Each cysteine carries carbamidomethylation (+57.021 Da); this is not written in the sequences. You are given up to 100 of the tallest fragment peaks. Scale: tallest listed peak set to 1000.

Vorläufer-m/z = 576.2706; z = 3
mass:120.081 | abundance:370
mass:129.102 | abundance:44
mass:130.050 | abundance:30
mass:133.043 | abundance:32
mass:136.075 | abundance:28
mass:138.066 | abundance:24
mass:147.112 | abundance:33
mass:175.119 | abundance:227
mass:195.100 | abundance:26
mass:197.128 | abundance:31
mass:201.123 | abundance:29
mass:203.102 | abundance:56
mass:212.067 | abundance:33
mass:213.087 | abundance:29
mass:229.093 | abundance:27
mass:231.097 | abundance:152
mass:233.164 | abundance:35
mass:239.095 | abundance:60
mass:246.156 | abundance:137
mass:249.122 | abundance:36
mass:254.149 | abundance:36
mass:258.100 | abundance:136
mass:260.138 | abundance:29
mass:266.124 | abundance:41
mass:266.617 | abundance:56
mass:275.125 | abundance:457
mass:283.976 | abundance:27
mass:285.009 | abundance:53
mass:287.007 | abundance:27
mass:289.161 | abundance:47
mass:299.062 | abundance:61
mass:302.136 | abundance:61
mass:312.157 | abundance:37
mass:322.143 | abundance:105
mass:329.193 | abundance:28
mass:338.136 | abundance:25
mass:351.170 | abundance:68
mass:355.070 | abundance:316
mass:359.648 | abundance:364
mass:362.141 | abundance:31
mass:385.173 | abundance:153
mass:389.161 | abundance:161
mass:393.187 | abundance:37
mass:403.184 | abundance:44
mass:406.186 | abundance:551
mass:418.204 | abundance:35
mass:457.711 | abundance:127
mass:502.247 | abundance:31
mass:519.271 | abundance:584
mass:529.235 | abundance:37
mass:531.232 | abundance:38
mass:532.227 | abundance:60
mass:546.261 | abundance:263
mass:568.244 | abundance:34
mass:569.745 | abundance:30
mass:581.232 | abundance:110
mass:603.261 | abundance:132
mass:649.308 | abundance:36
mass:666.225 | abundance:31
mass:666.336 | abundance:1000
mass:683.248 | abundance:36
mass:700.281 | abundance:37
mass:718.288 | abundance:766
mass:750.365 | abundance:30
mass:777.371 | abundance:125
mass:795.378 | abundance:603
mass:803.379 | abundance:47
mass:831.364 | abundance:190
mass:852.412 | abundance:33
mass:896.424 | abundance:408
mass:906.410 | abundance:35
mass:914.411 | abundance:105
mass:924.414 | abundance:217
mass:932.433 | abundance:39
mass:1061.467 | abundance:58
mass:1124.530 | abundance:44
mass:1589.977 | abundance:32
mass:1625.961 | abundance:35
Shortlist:
- HHQEADLTEFLCAR | 0.99
Monoisotopic mass: 1725.7893 Da
Error: +0.4 ppm
Share of listed intensity explained: 77%
Backbone bonds with an ion: 12 of 13
Precursor neutral mass: 1725.790 Da
Order not fixed by the main ion series: none
Fragment annotation:
120.081  F immonium
133.043  C(cam) immonium
138.066  b2++
175.119  y1
203.102  internal-TE-CO
213.087  internal-TE-H2O
231.097  internal-TE
246.156  y2
258.100  b4-NH3++
260.138  y4++
266.124  internal-HQ
266.617  b4++
275.125  b2
302.136  b5++
359.648  b6++
385.173  b3-H2O
389.161  y3-NH3
403.184  b3
406.186  y3
457.711  b8-H2O++
502.247  y4-NH3
519.271  y4
531.232  b9++
532.227  b4
603.261  b5
649.308  y5-NH3
666.336  y5
700.281  b6-H2O
718.288  b6
777.371  y6-H2O
795.378  y6
803.379  a7
831.364  b7
896.424  y7
914.411  b8-H2O
932.433  b8
1061.467  b9
1124.530  y9

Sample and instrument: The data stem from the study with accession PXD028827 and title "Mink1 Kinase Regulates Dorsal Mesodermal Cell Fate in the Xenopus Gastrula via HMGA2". Sample origin: Xenopus tropicalis. The data come from LTQ Orbitrap Elite.